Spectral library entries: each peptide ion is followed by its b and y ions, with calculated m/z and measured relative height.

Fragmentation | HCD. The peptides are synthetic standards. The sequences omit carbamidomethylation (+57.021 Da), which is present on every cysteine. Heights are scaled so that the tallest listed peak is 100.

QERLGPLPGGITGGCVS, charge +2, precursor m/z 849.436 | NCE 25
Mz 1493.7529 Int 2 b15+
Mz 1440.7628 Int 1 y15+
Mz 1333.7223 Int 7 b14+
Mz 1276.7008 Int 4 b13+
Mz 1219.6793 Int 14 b12+
Mz 1171.5776 Int 9 y13+
Mz 1118.6317 Int 27 b11+
Mz 1114.5562 Int 4 y12+
Mz 1017.5034 Int 1 y11+
Mz 1005.5476 Int 4 b10+
Mz 948.5261 Int 4 b9+
Mz 904.4193 Int 100 y10+
Mz 891.5047 Int 3 b8+
Mz 807.3665 Int 3 y9+
Mz 796.9143 Int 71 b16++
Mz 794.4519 Int 100 b7+
Mz 750.3451 Int 2 y8+
Mz 747.3801 Int 50 b15++
Mz 720.8850 Int 2 y15++
Mz 681.3679 Int 1 b6+
Mz 667.3647 Int 13 b14++
Mz 638.8541 Int 3 b13++
Mz 610.3433 Int 4 b12++
Mz 584.3151 Int 8 b5+
Mz 580.2396 Int 21 y6+
Mz 559.8195 Int 3 b11++
Mz 527.2936 Int 12 b4+
Mz 479.1919 Int 6 y5+
Mz 422.1704 Int 2 y4+
Mz 414.2096 Int 5 b3+
Mz 365.1489 Int 8 y3+
Mz 258.1085 Int 3 b2+
Mz 205.1183 Int 7 y2+

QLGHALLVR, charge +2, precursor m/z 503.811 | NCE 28
Mz 832.5040 Int 2 b8+
Mz 765.4730 Int 100 y7+
Mz 708.4515 Int 19 y6+
Mz 571.3926 Int 66 y5+
Mz 507.2674 Int 3 b5+
Mz 500.3555 Int 35 y4+
Mz 439.7822 Int 23 y8++
Mz 436.2303 Int 3 b4+
Mz 387.2714 Int 23 y3+
Mz 383.2401 Int 36 y7++
Mz 354.7294 Int 35 y6++
Mz 299.1714 Int 7 b3+
Mz 274.1874 Int 9 y2+
Mz 242.1499 Int 16 b2+
Mz 175.1190 Int 27 y1+

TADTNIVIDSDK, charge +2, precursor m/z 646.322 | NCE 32
Mz 1190.5900 Int 7 y11+
Mz 1119.5529 Int 63 y10+
Mz 1004.5259 Int 29 y9+
Mz 903.4782 Int 31 y8+
Mz 789.4352 Int 34 y7+
Mz 715.3621 Int 3 b7+
Mz 676.3512 Int 100 y6+
Mz 616.2937 Int 8 b6+
Mz 577.2828 Int 60 y5+
Mz 560.2800 Int 1 y10++
Mz 503.2096 Int 8 b5+
Mz 464.1987 Int 50 y4+
Mz 389.1667 Int 10 b4+
Mz 349.1718 Int 34 y3+
Mz 288.1190 Int 30 b3+
Mz 262.1397 Int 9 y2+
Mz 173.0921 Int 60 b2+
Mz 147.1128 Int 8 y1+

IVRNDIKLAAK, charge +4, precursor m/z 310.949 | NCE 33
Mz 711.4148 Int 3 b6+
Mz 598.3307 Int 75 b5+
Mz 530.3661 Int 62 y5+
Mz 483.3038 Int 2 b4+
Mz 420.2585 Int 18 b7++
Mz 402.2711 Int 100 y4+
Mz 376.5680 Int 3 y10+++
Mz 322.2287 Int 4 y6++
Mz 299.6690 Int 2 b5++
Mz 289.1870 Int 90 y3+
Mz 265.6867 Int 6 y5++
Mz 218.1499 Int 92 y2+
Mz 213.1598 Int 2 b2+
Mz 147.1128 Int 97 y1+

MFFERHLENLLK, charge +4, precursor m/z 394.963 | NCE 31
Mz 866.5094 Int 4 y7+
Mz 848.3872 Int 9 b6+
Mz 729.4505 Int 8 y6+
Mz 711.3283 Int 4 b5+
Mz 649.8644 Int 52 y10++
Mz 616.3665 Int 18 y5+
Mz 602.7820 Int 15 b9++
Mz 576.3302 Int 39 y9++
Mz 545.7606 Int 9 b8++
Mz 511.8089 Int 4 y8++
Mz 487.3239 Int 17 y4+
Mz 482.6015 Int 33 y11+++
Mz 481.2393 Int 10 b7++
Mz 433.5787 Int 11 y10+++
Mz 424.6972 Int 4 b6++
Mz 373.2809 Int 11 y3+
Mz 365.2289 Int 4 y6++
Mz 279.1162 Int 9 b2+
Mz 260.1969 Int 51 y2+
Mz 244.1656 Int 4 y4++
Mz 187.1441 Int 6 y3++
Mz 147.1128 Int 100 y1+

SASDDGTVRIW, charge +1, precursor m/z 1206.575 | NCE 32
Mz 1002.4850 Int 8 b10+
Mz 889.4010 Int 17 b9+
Mz 846.4468 Int 42 y7+
Mz 733.2999 Int 2 b8+
Mz 731.4199 Int 100 y6+
Mz 674.3984 Int 1 y5+
Mz 634.2314 Int 3 b7+
Mz 573.3508 Int 4 y4+
Mz 476.1623 Int 2 b5+
Mz 474.2823 Int 3 y3+
Mz 318.1812 Int 2 y2+
Mz 205.0972 Int 1 y1+

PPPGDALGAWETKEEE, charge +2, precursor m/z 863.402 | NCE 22
Mz 1531.6910 Int 18 y14+
Mz 1262.5900 Int 19 y11+
Mz 1192.5634 Int 15 b12+
Mz 1091.5156 Int 30 b11+
Mz 962.4730 Int 12 b10+
Mz 950.4102 Int 8 y7+
Mz 814.8755 Int 88 y15++
Mz 789.8754 Int 100 b15++
Mz 776.3937 Int 20 b9+
Mz 766.3492 Int 63 y14++
Mz 764.3309 Int 7 y6+
Mz 725.3541 Int 71 b14++
Mz 705.3566 Int 4 b8+
Mz 648.3351 Int 4 b7+
Mz 635.2883 Int 25 y5+
Mz 534.2406 Int 6 y4+
Mz 464.2140 Int 37 b5+
Mz 195.1128 Int 6 b2+

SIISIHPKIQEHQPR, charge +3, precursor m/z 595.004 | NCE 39
Mz 1269.6810 Int 2 y10+
Mz 1132.6222 Int 100 y9+
Mz 1035.5695 Int 14 y8+
Mz 907.4744 Int 27 y7+
Mz 794.3904 Int 26 y6+
Mz 791.9443 Int 10 y13++
Mz 735.4022 Int 13 y12++
Mz 691.8862 Int 2 y11++
Mz 666.3318 Int 13 y5+
Mz 651.3824 Int 2 b6+
Mz 635.3442 Int 15 y10++
Mz 566.8147 Int 54 y9++
Mz 537.2892 Int 26 y4+
Mz 518.2883 Int 12 y8++
Mz 454.2408 Int 4 y7++
Mz 401.2395 Int 4 b4+
Mz 400.2303 Int 11 y3+
Mz 397.6988 Int 2 y6++
Mz 314.2074 Int 6 b3+
Mz 272.1717 Int 20 y2+
Mz 269.1483 Int 2 y4++
Mz 201.1234 Int 58 b2+
Mz 175.1190 Int 33 y1+

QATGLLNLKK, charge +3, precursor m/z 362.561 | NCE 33
Mz 886.5720 Int 2 y8+
Mz 785.5244 Int 25 y7+
Mz 728.5029 Int 12 y6+
Mz 615.4188 Int 84 y5+
Mz 502.3347 Int 100 y4+
Mz 479.3082 Int 1 y9++
Mz 471.2562 Int 7 b5+
Mz 443.7896 Int 20 y8++
Mz 393.2658 Int 53 y7++
Mz 388.2918 Int 45 y3+
Mz 364.7551 Int 22 y6++
Mz 358.1721 Int 6 b4+
Mz 308.2130 Int 35 y5++
Mz 301.1506 Int 1 b3+
Mz 275.2078 Int 61 y2+
Mz 251.6710 Int 8 y4++
Mz 200.1030 Int 7 b2+
Mz 194.6496 Int 3 y3++
Mz 147.1128 Int 35 y1+

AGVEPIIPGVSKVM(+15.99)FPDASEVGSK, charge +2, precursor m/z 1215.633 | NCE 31
Mz 1750.8680 Int 83 y17+
Mz 1653.8153 Int 5 y16+
Mz 1541.8396 Int 5 b15+
Mz 1497.7253 Int 17 y14+
Mz 1410.6934 Int 5 y13+
Mz 1282.5984 Int 9 y12+
Mz 1247.7358 Int 4 b13+
Mz 1151.6036 Int 4 y22++
Mz 1070.5533 Int 5 b21++
Mz 1037.5481 Int 47 y20++
Mz 1036.4945 Int 22 y10+
Mz 932.4797 Int 23 y18++
Mz 889.4261 Int 48 y9+
Mz 875.9376 Int 69 y17++
Mz 834.4720 Int 3 b9+
Mz 680.3978 Int 100 b7+
Mz 677.3464 Int 26 y7+
Mz 606.3093 Int 12 y6+
Mz 567.3137 Int 90 b6+
Mz 519.2773 Int 6 y5+
Mz 454.2296 Int 25 b5+
Mz 390.2347 Int 25 y4+
Mz 357.1768 Int 47 b4+
Mz 291.1663 Int 26 y3+
Mz 234.1448 Int 3 y2+
Mz 228.1343 Int 33 b3+
Mz 147.1128 Int 4 y1+

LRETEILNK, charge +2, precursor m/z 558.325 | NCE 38
Mz 969.5364 Int 20 b8+
Mz 855.4935 Int 45 b7+
Mz 742.4094 Int 90 b6+
Mz 629.3253 Int 100 b5+
Mz 500.2827 Int 7 b4+
Mz 315.1663 Int 9 b5++
Mz 261.1557 Int 53 y2+
Mz 244.1656 Int 12 y4++
Mz 147.1128 Int 68 y1+

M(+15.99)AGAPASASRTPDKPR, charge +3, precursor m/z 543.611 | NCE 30
Mz 741.3946 Int 19 y15++
Mz 705.8760 Int 63 y14++
Mz 677.3653 Int 14 y13++
Mz 641.8467 Int 100 y12++
Mz 593.3204 Int 6 y11++
Mz 557.8018 Int 5 y10++
Mz 400.2667 Int 19 y3+
Mz 347.1384 Int 10 b4+
Mz 276.1013 Int 15 b3+
Mz 219.0798 Int 28 b2+
Mz 175.1190 Int 4 y1+

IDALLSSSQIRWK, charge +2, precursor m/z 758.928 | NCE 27
Mz 1184.6633 Int 8 b11+
Mz 1104.6160 Int 60 y9+
Mz 991.5320 Int 100 y8+
Mz 904.4999 Int 32 y7+
Mz 817.4679 Int 15 y6+
Mz 730.4359 Int 9 y5+
Mz 702.3857 Int 26 y12++
Mz 644.8723 Int 39 y11++
Mz 609.3537 Int 11 y10++
Mz 602.3773 Int 7 y4+
Mz 552.8116 Int 13 y9++
Mz 526.3235 Int 8 b5+
Mz 489.2932 Int 14 y3+
Mz 413.2395 Int 49 b4+
Mz 333.1921 Int 9 y2+
Mz 300.1554 Int 77 b3+
Mz 229.1183 Int 18 b2+
Mz 147.1128 Int 17 y1+